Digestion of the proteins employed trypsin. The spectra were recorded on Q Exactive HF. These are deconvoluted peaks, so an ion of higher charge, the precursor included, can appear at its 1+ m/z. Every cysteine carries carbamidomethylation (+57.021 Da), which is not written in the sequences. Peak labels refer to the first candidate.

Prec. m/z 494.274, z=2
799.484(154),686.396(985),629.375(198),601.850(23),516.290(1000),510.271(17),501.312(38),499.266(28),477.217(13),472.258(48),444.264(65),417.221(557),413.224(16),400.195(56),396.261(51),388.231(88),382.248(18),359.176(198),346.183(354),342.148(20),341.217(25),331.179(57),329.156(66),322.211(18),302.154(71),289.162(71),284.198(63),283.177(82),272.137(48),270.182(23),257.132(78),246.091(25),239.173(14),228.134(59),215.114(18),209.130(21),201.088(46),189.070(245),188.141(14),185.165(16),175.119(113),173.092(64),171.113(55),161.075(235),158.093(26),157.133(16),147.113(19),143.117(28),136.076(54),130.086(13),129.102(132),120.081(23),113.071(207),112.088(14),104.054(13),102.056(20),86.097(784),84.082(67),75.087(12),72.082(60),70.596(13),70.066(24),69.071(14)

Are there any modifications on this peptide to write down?
No, none to report.

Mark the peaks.
175.12 (y1 +R), 289.16 (y3 +GG), 346.18 (y4 +G), 417.22 (y5 +A), 516.29 (y6 +V), 629.38 (y7 +I), 686.40 (y8 +G), 799.48 (y9 +I), 189.07 (b2 +GM), 302.15 (b3 +I), 359.18 (b4 +G), 472.26 (b5 +I), 158.09 (y1-NH3), 215.11 (y2-NH3), 272.14 (y3-NH3), 329.16 (y4-NH3), 400.20 (y5-NH3), 499.27 (y6-NH3), 161.08 (a2), 331.18 (a4), 444.26 (a5), 143.12 (internal IG-CO), 171.11 (internal IG), 228.13 (internal VAG), 270.18 (internal GIV), 284.20 (internal IGI), 341.22 (internal GIVA), 72.08 (immonium V), 86.10 (immonium L/I), 104.05 (immonium M), 112.09 (immonium R-NH3)

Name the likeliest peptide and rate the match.
GMIGIVAGGGR
Confidence in the match: confident
Competing matches: nothing close

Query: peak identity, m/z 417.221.
At m/z 417.221 the ion is y5, which denotes the last 5 residues (AGGGR), charge 1+.

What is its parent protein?
Uncharacterized protein (BJF96_g1624, A0A444RZD8), residues 164 to 174.